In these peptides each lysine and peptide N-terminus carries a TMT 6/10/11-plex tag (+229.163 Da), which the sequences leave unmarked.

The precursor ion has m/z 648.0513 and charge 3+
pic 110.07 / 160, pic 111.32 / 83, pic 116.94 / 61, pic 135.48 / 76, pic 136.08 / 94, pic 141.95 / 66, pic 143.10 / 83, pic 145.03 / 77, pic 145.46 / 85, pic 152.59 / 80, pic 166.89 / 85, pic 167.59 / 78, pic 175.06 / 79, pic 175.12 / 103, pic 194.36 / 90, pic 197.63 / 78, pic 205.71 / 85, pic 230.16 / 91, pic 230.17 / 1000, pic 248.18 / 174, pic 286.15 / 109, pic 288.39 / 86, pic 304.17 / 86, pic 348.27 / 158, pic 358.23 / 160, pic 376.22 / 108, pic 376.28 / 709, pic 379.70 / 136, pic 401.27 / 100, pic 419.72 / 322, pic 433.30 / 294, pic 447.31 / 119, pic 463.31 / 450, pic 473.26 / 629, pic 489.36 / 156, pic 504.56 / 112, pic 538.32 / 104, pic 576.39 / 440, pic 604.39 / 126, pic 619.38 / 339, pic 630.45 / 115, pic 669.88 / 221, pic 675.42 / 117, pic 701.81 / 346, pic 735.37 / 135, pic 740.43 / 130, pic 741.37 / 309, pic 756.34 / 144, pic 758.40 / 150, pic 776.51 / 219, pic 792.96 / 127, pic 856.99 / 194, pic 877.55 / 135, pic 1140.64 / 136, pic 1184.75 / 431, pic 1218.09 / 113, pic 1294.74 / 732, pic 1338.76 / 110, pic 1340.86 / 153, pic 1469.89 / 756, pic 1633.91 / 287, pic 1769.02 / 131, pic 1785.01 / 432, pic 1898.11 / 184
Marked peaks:
376.28 y1+
463.31 y2+
576.39 y3+
776.51 y5+
877.55 y6+
1184.75 y9+
1340.86 y10+
1469.89 y11+
792.96 y12++
358.23 b1+
473.26 b2+
758.40 b4+
379.70 b4++
740.43 b11++
741.37 b4-NH3+
419.72 b5-NH3++
230.17 cleaved tag
Proposed sequence: QDERPPLTSLLSK
How sure: 99%
Elemental formula: C80[13C]8H150N20[15N]2O26; Theoretical neutral mass: 1941.1301 Da; Matched intensity: 47%; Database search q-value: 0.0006; Protein match: Cytoskeleton-associated protein 5 (CKAP5, A0A8C0SED4); Location: 1961-1973; Taxon: Canis lupus

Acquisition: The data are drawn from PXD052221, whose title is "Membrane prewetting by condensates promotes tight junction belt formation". Species: Canis lupus familiaris. Recorded for this sample: strain: MDCK-II. Protease: trypsin. Spectra from Orbitrap Fusion Lumos.